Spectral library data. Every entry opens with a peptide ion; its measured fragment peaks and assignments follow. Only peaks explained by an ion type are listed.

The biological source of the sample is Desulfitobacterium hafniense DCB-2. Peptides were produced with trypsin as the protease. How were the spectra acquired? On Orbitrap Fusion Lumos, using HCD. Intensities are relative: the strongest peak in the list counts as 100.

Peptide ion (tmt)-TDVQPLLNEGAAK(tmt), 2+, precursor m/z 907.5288
183.150 5 int. PL-28
211.145 6 int. PL
228.135 2 int. VQ
230.171 42 cleaved tag
244.093 2 int. NE
301.115 2 int. NEG
303.224 5 a1
324.229 2 int. PLL
331.219 9 b1
376.277 22 y1
428.236 3 b2-18
438.273 2 int. VQPL
446.247 100 b2
447.315 18 y2
517.321 11 a3
518.352 8 y3
545.316 34 b3
562.342 11 y9-18^2+
575.374 25 y4
645.380 20 a4
655.363 3 b4-18
673.374 60 b4
686.406 4 y5-18
704.417 12 y5
770.428 10 b5
801.434 4 y6-17
818.460 22 y6
855.517 8 a6
883.512 17 b6
898.522 2 p-18^2+
899.015 4 p-17^2+
931.544 17 y7
968.600 4 a7
996.596 10 b7
1044.629 6 y8
1110.639 6 b8
1123.671 3 y9-18
1124.656 4 y9-17
1141.682 49 y9
1239.682 4 b9
1251.729 2 y10-18
1252.714 7 y10-17
1269.739 4 y10
1296.704 4 b10
1367.741 3 b11
1368.809 4 y11
1483.835 2 y12
Est. probability: 99%

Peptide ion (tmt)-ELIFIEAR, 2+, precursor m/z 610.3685
102.056 3 imm E
112.088 4 imm R-17
120.082 17 imm F
158.093 20 y1-17
175.120 52 y1
199.182 5 int. LI-28
201.088 5 int. EA
215.141 3 int. IE-28
227.177 6 int. LI
229.131 16 y2-17
230.172 33 cleaved tag
233.166 13 int. IF-28
243.136 7 int. IE
246.158 100 y2
261.162 12 int. IF
314.173 6 int. IEA
318.181 3 y5^2+
331.220 22 a1
358.175 5 y3-17
359.216 52 b1
374.247 8 int. LIF
375.202 5 y3
390.205 5 int. FIE
444.306 14 a2
461.243 3 int. FIEA
471.260 3 y4-17
472.301 66 b2
488.287 6 y4
503.290 3 int. IFIE
557.391 12 a3
585.386 86 b3
601.366 2 p-18^2+
618.329 3 y5-17
635.356 14 y5
704.460 11 a4
732.455 85 b4
748.441 13 y6
817.545 5 a5
845.540 24 b5
861.526 25 y7
946.588 3 a6
974.583 22 b6
Est. probability: 99%

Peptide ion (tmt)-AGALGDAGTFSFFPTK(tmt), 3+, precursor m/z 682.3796
120.081 74 imm F
159.077 4 int. GT
173.056 2 int. GD
207.114 6 int. FS-28
217.098 5 int. FS-18
230.171 17 cleaved tag
235.109 4 int. FS
273.213 2 a1
286.141 2 int. LGD
287.693 14 y3^2+
301.209 3 b1
358.231 4 b2
376.278 23 y1
401.273 4 a3
429.268 18 b3
459.315 2 y2-18
477.326 29 y2
514.358 4 a4
542.353 19 b4
556.368 3 y3-18
574.379 100 y3
599.374 8 b5
714.402 60 b6
721.448 24 y4
757.444 2 a7
785.439 21 b7
842.460 27 b8
868.517 5 y5
915.514 6 a9
925.498 21 b9-18
943.508 17 b9
955.549 6 y6
1062.586 2 a10
1090.576 3 b10
1091.582 3 b10 isotope
1159.599 18 b11-18
1177.608 5 b11
Est. probability: 99%